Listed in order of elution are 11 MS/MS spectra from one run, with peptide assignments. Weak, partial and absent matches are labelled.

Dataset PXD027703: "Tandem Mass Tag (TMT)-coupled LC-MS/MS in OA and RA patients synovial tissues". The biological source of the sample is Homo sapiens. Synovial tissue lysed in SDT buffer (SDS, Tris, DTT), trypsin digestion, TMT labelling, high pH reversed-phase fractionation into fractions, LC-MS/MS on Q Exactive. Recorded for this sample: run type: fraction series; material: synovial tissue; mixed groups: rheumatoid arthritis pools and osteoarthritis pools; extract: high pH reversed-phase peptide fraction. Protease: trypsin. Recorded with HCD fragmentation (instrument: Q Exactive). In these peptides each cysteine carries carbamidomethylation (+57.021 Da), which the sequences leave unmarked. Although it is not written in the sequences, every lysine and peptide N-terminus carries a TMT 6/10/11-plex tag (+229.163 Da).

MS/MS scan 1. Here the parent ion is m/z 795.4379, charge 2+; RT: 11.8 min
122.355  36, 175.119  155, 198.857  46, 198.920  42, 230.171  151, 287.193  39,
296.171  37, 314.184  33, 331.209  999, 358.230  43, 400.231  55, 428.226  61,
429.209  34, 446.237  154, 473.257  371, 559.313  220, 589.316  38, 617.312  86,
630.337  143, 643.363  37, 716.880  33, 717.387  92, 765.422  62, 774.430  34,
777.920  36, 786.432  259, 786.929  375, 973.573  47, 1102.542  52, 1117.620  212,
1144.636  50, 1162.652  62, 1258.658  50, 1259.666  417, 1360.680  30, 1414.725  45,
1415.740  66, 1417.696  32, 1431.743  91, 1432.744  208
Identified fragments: 175.119 y1+, 331.209 y3+, 446.237 y4+, 973.573 y7+, 1117.620 y9+, 559.313 y9++, 287.193 b1+, 358.230 b2+, 473.257 b3+, 617.312 b5+, 1144.636 b8+, 1259.666 b9+, 630.337 b9++, 314.184 y3-NH3+, 428.226 y4-H2O+, 429.209 y4-NH3+, 589.316 a5+, 786.432 prec-H2O++, 786.929 prec-NH3++, 643.363 internal-P(ox)GKD, 230.171 cleaved tag
Putative IDs:
1) GADGSP(ox)GKDGVR (likely)

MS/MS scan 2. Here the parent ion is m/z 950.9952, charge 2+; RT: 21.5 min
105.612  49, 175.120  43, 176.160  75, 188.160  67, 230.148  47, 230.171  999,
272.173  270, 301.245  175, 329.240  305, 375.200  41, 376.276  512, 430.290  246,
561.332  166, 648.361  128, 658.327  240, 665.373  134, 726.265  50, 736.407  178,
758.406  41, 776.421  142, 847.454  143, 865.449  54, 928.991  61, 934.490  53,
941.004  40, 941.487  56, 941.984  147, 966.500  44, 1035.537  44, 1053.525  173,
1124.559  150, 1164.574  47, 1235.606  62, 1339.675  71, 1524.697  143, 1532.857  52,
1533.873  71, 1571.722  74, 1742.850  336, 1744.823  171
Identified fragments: 376.276 y1+, 665.373 y4+, 736.407 y5+, 865.449 y6+, 966.500 y7+, 1053.525 y8+, 1124.559 y9+, 1339.675 y11+, 1571.722 y13+, 329.240 b1+, 430.290 b2+, 561.332 b3+, 648.361 b4+, 776.421 b5+, 847.454 b6+, 934.490 b7+, 1035.537 b8+, 1164.574 b9+, 1235.606 b10+, 1524.697 b13+, 758.406 b5-H2O+, 301.245 a1+, 941.487 prec-H2O++, 941.984 prec-NH3++, 230.171 cleaved tag
Putative IDs:
1) VTMSQASTEASSDK via the M+1 peak (near certain)

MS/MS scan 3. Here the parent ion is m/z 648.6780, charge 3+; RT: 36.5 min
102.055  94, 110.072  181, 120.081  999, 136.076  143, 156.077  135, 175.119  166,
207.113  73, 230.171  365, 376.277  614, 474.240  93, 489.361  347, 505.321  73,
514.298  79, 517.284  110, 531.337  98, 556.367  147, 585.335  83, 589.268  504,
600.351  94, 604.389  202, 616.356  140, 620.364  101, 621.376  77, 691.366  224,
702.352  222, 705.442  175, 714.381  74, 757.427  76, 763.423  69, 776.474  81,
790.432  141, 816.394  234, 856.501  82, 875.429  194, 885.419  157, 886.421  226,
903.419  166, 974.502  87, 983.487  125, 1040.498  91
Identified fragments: 175.119 y1+, 514.298 y4+, 585.335 y5+, 714.381 y6+, 886.421 y8+, 983.487 y9+, 1040.498 y10+, 531.337 b3+, 691.366 b4+, 790.432 b5+, 102.055 E immonium, 230.171 cleaved tag
Putative IDs:
1) TSLCVLGPGDEAPLER via the M+1 peak (near certain)

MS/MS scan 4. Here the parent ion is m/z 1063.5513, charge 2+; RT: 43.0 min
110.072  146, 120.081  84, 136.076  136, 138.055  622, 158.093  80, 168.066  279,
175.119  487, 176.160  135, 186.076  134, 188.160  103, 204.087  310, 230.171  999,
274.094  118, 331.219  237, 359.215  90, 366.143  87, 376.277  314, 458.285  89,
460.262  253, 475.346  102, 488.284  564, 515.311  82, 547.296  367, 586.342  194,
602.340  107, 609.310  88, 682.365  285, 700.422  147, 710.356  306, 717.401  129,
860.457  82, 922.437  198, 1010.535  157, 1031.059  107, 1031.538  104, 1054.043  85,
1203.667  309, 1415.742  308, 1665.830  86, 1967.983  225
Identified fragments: 175.119 y1+, 488.284 y4+, 1203.667 y11+, 602.340 y11++, 1415.742 y13+, 1665.830 y15+, 331.219 b1+, 460.262 b2+, 547.296 b3+, 710.356 b4+, 922.437 b6+, 158.093 y1-NH3+, 682.365 a4+, 1054.043 prec-H2O++, 136.076 Y immonium, 230.171 cleaved tag
Putative IDs:
1) TESYPDSSTLVIDIAER via the M+1 peak (near certain)

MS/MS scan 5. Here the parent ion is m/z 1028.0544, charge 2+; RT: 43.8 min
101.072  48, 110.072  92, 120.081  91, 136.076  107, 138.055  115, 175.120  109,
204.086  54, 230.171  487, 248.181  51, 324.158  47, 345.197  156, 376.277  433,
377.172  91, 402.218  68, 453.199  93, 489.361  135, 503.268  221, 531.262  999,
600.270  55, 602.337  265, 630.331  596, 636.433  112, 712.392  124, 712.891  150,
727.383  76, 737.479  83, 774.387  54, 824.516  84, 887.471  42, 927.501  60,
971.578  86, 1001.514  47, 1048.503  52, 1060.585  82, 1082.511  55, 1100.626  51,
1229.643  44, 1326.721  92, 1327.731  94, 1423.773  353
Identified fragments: 376.277 y1+, 489.361 y2+, 636.433 y3+, 737.479 y4+, 824.516 y5+, 971.578 y6+, 1100.626 y7+, 1326.721 y9+, 1423.773 y10+, 712.392 y10++, 345.197 b1+, 402.218 b2+, 531.262 b3+, 630.331 b4+, 727.383 b5+, 1082.511 b8+, 503.268 a3+, 602.337 a4+, 324.158 internal-PPE, 453.199 internal-PPEE, 600.270 internal-PPEEF, 120.081 F immonium, 230.171 cleaved tag, 712.891 y10++ M+1, 1327.731 y9+ M+1
Putative IDs:
1) DGEVPPEEFSTFIK via the M+2 peak (near certain)

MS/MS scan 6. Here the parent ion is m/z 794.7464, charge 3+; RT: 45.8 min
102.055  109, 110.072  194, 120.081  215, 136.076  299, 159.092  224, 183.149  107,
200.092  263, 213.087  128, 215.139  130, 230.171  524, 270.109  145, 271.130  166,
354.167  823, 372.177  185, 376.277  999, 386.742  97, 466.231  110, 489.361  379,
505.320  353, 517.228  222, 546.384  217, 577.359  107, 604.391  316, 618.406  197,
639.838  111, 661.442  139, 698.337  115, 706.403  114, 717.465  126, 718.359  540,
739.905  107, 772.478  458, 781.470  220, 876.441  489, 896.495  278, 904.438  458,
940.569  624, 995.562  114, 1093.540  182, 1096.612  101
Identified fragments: 376.277 y1+, 505.320 y2+, 618.406 y3+, 781.470 y4+, 896.495 y5+, 995.562 y6+, 1096.612 y7+, 739.905 y11++, 718.359 b6+, 904.438 b7+, 876.441 a7+, 270.109 internal-PN(deam)G, 102.055 E immonium, 136.076 Y immonium, 159.092 W immonium, 230.171 cleaved tag
Putative IDs:
1) ETGSGGWPN(deam)GLTVDYLEK (very likely)

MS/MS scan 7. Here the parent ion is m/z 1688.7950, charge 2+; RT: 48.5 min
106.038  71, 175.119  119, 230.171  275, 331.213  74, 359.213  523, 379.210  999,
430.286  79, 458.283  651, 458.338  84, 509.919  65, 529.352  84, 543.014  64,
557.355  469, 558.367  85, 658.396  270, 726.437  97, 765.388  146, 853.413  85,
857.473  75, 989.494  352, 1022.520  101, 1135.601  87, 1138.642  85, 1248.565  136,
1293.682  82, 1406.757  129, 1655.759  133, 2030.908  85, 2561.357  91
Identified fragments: 175.119 y1+, 379.210 y3+, 765.388 y7+, 1022.520 y10+, 1135.601 y11+, 1293.682 y13+, 1406.757 y14+, 359.213 b1+, 458.283 b2+, 557.355 b3+, 658.396 b4+, 989.494 b7+, 1248.565 b10+, 331.213 a1+, 430.286 a2+, 529.352 a3+, 230.171 cleaved tag
Putative IDs:
1) EVVTSEDGSDCPEAM(ox)DLGTLSGIGTLDGFR via the M+3 peak (likely)
2) EVVTSEDGSDCP(ox)EAMDLGTLSGIGTLDGFR via the M+3 peak (long shot)

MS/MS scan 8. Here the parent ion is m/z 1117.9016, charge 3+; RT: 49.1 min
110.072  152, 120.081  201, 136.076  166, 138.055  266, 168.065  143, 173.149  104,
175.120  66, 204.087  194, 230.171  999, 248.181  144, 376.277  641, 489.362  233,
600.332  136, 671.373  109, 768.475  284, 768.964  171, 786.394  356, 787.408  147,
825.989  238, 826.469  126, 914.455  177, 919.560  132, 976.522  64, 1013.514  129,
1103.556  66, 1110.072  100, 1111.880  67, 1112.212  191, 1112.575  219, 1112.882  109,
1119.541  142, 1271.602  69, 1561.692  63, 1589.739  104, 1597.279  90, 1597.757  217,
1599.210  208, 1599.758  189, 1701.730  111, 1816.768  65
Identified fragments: 376.277 y1+, 489.362 y2+, 919.560 y6+, 768.475 y9++, 825.989 y10++, 976.522 y13++, 600.332 b3+, 671.373 b4+, 786.394 b5+, 914.455 b6+, 1013.514 b7+, 1271.602 b9+, 1701.730 b13+, 1816.768 b14+, 1111.880 prec-H2O+++, 1112.212 prec-NH3+++, 230.171 cleaved tag
Putative IDs:
1) PSWADQVEEEGEDDKCVTSELLK (near certain)

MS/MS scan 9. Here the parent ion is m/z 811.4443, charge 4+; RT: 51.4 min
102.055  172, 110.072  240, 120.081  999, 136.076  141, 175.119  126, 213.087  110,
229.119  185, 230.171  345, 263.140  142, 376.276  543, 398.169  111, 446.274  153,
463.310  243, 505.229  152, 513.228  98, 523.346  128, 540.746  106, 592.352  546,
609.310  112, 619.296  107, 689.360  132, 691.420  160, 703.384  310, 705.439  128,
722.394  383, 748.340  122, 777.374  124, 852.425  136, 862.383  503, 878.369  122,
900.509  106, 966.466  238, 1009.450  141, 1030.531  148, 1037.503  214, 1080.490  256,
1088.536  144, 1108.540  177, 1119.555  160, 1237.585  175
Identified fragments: 376.276 y1+, 592.352 y3+, 705.439 y4+, 703.384 b5+, 1030.531 b8+, 102.055 E immonium, 230.171 cleaved tag
Putative IDs:
1) AATTEPTEVEEVVPALEPTETLLSEK via the M+1 peak (toss-up)

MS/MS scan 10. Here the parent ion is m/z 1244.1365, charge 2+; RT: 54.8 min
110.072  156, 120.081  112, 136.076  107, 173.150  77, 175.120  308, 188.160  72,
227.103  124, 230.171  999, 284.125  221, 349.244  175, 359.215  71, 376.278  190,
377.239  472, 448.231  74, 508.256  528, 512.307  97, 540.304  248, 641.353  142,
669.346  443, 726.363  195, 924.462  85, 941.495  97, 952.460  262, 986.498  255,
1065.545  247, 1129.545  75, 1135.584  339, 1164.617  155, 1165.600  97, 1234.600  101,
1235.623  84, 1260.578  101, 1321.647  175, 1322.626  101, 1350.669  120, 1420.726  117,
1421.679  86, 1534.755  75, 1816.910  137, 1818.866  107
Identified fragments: 175.120 y1+, 508.256 y4+, 1135.584 y10+, 1321.647 y12+, 1420.726 y13+, 1816.910 y17+, 377.239 b1+, 540.304 b2+, 669.346 b3+, 726.363 b4+, 952.460 b6+, 1065.545 b7+, 1164.617 b8+, 1350.669 b10+, 349.244 a1+, 512.307 a2+, 641.353 a3+, 924.462 a6+, 227.103 internal-PE, 284.125 internal-EGP, 120.081 F immonium, 136.076 Y immonium, 230.171 cleaved tag
Putative IDs:
1) FYEGPELVADSNVVLDTTMR via the M+2 peak (near certain)

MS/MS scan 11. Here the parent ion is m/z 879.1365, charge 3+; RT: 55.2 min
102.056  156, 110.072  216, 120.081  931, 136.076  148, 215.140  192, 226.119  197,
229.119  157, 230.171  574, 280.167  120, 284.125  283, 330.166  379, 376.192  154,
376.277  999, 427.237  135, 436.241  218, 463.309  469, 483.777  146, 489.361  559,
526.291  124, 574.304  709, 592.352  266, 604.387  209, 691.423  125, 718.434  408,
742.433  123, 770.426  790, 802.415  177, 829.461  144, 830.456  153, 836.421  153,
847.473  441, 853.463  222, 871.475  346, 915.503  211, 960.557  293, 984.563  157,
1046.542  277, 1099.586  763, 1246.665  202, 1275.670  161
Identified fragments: 376.277 y1+, 489.361 y2+, 604.387 y3+, 718.434 y4+, 847.473 y5+, 960.557 y6+, 1275.670 y9+, 574.304 b3+, 770.426 b5+, 871.475 b6+, 984.563 b7+, 1099.586 b8+, 1246.665 b9+, 829.461 y5-H2O+, 853.463 b6-H2O+, 742.433 a5+, 215.140 internal-TL, 229.119 internal-LD, 330.166 internal-TLD, 526.291 internal-PVTLD, 102.056 E immonium, 120.081 F immonium, 230.171 cleaved tag
Putative IDs:
1) SQEPVTLDFLDAELENDIK via the M+1 peak (near certain)